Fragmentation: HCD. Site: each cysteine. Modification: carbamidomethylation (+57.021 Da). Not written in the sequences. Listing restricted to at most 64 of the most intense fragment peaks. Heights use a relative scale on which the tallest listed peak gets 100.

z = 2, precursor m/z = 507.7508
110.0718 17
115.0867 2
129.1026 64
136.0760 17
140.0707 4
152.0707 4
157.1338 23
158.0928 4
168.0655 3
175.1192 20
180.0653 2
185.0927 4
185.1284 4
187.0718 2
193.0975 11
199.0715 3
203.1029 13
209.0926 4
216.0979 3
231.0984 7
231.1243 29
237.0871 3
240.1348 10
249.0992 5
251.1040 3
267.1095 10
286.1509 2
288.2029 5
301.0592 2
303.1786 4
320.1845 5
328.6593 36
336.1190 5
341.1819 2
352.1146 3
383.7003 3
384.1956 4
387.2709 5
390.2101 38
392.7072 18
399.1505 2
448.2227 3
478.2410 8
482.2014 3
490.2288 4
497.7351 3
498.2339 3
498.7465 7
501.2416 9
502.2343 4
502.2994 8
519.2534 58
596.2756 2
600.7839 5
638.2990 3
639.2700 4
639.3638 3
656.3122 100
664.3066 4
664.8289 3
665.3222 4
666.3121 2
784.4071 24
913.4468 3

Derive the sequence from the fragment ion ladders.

The precursor is at m/z 507.7508, its charge is 2+, and its neutral mass is 1013.487 Da.

The y series is read from the C-terminus and starts from water plus a proton (19.018):
y1 175.1192: +156.1014 = R
y2 303.1786: +128.0594 = Q
y3 390.2101: +87.0315 = S
y4 519.2534: +129.0433 = E
y5 656.3122: +137.0588 = H
y6 784.4071: +128.0949 = K
y7 913.4468: +129.0397 = E
MH+ exceeds the last y ion by 101.05, corresponding to T

Result: TEKHESQR, 1013.489 Da (calculated).

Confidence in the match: very high
Fragment matches: immonium H (110.0718) | y1-NH3 (158.0928) | y1 (175.1192) | a2 (203.1029) | int. SQ (216.0979) | b2 (231.0984) | int. HE-H2O (249.0992) | int. HE (267.1095) | y2-NH3 (286.1509) | y2 (303.1786) | y5 2+ (328.6593) | b3-H2O (341.1819) | y6-H2O 2+ (383.7003) | y6-NH3 2+ (384.1956) | y3 (390.2101) | y6 2+ (392.7072) | y7-H2O 2+ (448.2227) | b4-H2O (478.2410) | int. HESQ (482.2014) | precursor-H2O 2+ (498.7465) | y4-H2O (501.2416) | y4 (519.2534) | y5-H2O (638.2990) | y5 (656.3122) | y6 (784.4071) | y7 (913.4468)